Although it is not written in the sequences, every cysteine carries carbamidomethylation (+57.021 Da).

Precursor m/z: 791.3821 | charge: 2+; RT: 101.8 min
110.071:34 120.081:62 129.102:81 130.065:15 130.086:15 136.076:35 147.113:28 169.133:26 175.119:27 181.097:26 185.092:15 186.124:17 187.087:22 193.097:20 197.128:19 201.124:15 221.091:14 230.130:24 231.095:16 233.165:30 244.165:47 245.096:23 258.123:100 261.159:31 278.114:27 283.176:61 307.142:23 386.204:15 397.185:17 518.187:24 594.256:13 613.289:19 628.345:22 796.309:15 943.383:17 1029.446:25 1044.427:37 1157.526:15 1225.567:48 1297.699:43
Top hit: AWVPVNNCYLMSK
Posterior probability: 90%
PTMs: only the fixed ones; Molecular formula: C71H108N18O19S2; Calculated monoisotopic mass: 1580.7480 Da; Backbone bonds with an ion: 4 of 12; Protein match: Protein kinase C binding protein 1 (Zmynd8, Q80Y82); Position in protein: 338-350; Stretches of unproven order: A1-W2, P4-V5, N6-S12
What each peak is: 147.113 y1; 1029.446 y8; 1225.567 y10; 613.289 y10^2; 258.123 b2; 129.102 y1-H2O; 130.086 y1-NH3; 230.130 a2; 136.076 Y immonium
Probably mixed in: GYGFITFSDSECAK, 2+, precursor 791.35. Ions: 221.091 b2; 278.114 b3; 594.256 y5; 796.309 y7; 943.383 y8; 1044.427 y9

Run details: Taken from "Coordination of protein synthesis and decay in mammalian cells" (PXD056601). Sample source (organism): Mus musculus. Digestion enzyme: trypsin. Setup: Orbitrap Exploris 480, HCD.